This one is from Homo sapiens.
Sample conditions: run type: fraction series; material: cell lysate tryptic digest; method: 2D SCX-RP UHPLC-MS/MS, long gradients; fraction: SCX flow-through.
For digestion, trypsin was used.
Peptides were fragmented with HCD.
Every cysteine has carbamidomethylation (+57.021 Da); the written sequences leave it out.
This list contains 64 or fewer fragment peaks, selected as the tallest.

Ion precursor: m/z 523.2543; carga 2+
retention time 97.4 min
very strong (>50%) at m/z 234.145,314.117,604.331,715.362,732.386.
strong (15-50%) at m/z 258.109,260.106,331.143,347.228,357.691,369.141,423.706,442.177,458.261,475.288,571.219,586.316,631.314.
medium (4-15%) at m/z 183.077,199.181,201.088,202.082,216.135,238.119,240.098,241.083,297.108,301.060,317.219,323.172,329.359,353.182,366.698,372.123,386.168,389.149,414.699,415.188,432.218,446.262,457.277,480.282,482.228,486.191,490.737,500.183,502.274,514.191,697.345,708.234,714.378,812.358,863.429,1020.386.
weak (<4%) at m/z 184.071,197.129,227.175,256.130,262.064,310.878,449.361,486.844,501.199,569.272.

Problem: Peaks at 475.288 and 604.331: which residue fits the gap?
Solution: Measured gap 129.043 versus residue mass 129.043: a match to glutamate (E).

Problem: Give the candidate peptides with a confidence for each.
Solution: (pyro)-QAMQEQLSK
Certainty: 99%
Alternatives: none

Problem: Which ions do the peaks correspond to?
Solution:
- b2, 183.077
- y2-H2O, 216.135
- y2, 234.145
- int(QE-H2O), 240.098
- int(QE), 258.109
- int(MQ), 260.106
- b3, 314.117
- int(AMQ), 331.143
- y3, 347.228
- y6-H2O++, 357.691
- y6++, 366.698
- int(QEQ), 386.168
- int(MQE), 389.149
- y7-NH3++, 423.706
- y7++, 432.218
- b4, 442.177
- y4-H2O, 457.277
- y4-NH3, 458.261
- y4, 475.288
- b5, 571.219
- y5-H2O, 586.316
- y5, 604.331
- y6-H2O, 714.378
- y6-NH3, 715.362
- y6, 732.386
- b7, 812.358
- y7, 863.429

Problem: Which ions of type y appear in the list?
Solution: y2, y3, y4, y5, y6 and y7.